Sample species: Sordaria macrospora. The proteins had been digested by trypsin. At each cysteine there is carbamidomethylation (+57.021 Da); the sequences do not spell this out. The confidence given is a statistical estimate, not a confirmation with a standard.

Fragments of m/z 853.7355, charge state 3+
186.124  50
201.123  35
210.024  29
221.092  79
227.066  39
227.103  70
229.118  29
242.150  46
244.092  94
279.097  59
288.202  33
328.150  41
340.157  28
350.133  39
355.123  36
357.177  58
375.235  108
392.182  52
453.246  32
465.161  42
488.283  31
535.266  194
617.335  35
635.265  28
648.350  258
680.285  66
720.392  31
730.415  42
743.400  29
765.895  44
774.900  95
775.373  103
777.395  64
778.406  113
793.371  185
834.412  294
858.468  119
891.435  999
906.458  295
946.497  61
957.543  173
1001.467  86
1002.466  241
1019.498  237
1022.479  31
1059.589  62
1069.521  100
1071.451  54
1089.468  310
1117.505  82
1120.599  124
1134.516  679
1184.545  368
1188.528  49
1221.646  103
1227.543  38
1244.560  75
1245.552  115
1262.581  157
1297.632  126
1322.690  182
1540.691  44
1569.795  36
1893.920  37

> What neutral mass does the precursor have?
M = (m/z − 1.00728) × 3 = 2558.185 Da.

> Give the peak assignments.
y2+ +LR (288.202), y3+ +S (375.235), y4+ +C (535.266), y5+ +L (648.350), y6+ +E (777.395), y7+ +G (834.412), y8+ +G (891.435), y9+ +Q (1019.498), y10+ +D (1134.516), y11+ +Q (1262.581), b2+ +YG (221.092), b3+ +E (350.133), b4+ +D (465.161), b6+ +SK (680.285), b7+ +L (793.371), b8+ +I (906.458), b9+ +Y (1069.521), b10+ +D (1184.545), b11+ +L (1297.632), y9-NH3+ (1002.466), y10-NH3+ (1117.505), y11-H2O+ (1244.560), y11-NH3+ (1245.552), int(SL) (201.123), int(DL) (229.118), int(LQ) (242.150), int(QD) (244.092), int(YD) (279.097), int(DLQ) (357.177), int(IYD) (392.182)

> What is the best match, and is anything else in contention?
YGEDSKLIYDLQDQGGELCSLR
ID confidence: high, 99%
Probably co-isolated: ASPETTYVQLEEALR, charge 2, m/z 853.94; its peaks: y4+ (488.283), y7+ (858.468), y9+ (1120.599), y10+ (1221.646), y11+ (1322.690)